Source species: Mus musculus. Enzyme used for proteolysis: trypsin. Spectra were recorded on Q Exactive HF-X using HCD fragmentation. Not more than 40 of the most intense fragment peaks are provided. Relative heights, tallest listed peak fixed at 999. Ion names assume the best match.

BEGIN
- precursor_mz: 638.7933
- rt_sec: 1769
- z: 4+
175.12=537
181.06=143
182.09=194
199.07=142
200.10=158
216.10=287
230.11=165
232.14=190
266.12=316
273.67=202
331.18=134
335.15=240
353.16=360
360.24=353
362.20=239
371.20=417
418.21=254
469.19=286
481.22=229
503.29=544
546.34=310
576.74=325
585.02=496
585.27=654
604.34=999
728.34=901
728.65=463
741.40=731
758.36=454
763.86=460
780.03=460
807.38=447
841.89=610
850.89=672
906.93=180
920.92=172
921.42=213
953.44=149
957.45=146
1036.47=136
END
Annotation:
y(5): 604.34
y(6): 741.40
y(21)^4 isotope: 585.27
y(4): 503.29
y(1): 175.12
y(21)^4: 585.02
y(13)^2: 758.36
y(6)^2: 371.20
b(3): 353.16
b(11)^2: 576.74
int QH: 266.12
b(2): 216.10
b(3)-18: 335.15
y(6)-18^2: 362.20
b(4): 481.22
int QA: 200.10
b(2)-17: 199.07
y(19)^2: 1036.47
Interpretation: SQHQASSSSHDLSGSWEHTSLQR
Conf.: fairly high
Other contenders: nothing close
PTMs: none | Theoretical neutral mass: 2551.1436 Da | Matched intensity: 51% | Bond coverage: 9 of 22 | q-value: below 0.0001 | Source protein: Protein Shroom2 (Shroom2, A2ALU4) | Order not fixed by the main ion series: S1-Q2, A5-H10, L12-E17, S20-Q22